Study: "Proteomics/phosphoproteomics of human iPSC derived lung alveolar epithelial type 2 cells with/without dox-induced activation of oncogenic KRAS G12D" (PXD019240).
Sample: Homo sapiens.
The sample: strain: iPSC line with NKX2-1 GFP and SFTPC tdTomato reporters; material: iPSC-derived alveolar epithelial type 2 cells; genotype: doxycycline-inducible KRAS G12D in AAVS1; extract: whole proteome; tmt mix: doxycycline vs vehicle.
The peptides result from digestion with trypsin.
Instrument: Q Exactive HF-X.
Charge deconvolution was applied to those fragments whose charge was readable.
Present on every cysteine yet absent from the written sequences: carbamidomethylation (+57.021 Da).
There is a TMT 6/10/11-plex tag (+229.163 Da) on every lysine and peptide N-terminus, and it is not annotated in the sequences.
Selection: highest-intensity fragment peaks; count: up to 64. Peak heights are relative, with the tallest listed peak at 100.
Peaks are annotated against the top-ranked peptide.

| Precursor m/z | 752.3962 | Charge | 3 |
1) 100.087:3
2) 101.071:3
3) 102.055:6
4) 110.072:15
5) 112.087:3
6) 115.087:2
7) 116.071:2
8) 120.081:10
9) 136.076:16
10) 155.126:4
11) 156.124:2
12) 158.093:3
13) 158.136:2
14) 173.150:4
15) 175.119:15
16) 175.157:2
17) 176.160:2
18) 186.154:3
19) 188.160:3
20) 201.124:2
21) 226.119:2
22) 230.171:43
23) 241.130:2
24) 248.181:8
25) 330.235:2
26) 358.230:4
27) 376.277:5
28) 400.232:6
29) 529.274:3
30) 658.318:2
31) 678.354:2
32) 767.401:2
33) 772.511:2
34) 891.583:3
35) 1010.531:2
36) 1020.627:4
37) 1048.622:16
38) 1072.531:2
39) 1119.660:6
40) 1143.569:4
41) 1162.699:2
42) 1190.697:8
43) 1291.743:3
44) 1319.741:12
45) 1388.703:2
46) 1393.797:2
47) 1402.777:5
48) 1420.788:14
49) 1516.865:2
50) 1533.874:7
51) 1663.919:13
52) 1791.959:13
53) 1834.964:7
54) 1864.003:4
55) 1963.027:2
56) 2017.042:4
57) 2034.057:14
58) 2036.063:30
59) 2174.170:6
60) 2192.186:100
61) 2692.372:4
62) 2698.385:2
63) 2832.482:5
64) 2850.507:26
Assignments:
- imm Q, 101.071
- imm E, 102.055
- imm R-NH3, 112.087
- imm F, 120.081
- y1-NH3+, 158.093
- y1+, 175.119
- cleaved tag, 230.171
- a1+, 330.235
- b1+, 358.230
- y4-CH4SO+, 400.232
- y5-CH4SO+, 529.274
- y6-CH4SO+, 658.318
- b3+, 772.511
- a5+, 1020.627
- b5+, 1048.622
- y10-CH4SO+, 1072.531
- b6+, 1119.660
- y11-CH4SO+, 1143.569
- a7+, 1162.699
- b7+, 1190.697
- a8+, 1291.743
- b8+, 1319.741
- b9-H2O+, 1402.777
- b9+, 1420.788
- b10+, 1533.874
- b12+, 1791.959
Putative peptide: QGKFEAAETLEEAAM(+15.99)R
P(correct): 0.99
Elemental formula: C91[13C]8H161N23[15N]2O32S; Monoisotopic mass: 2254.1669 Da; Mass error: -0.1 ppm; Explained intensity: 39%; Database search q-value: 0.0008; Neutral mass: 2254.167 Da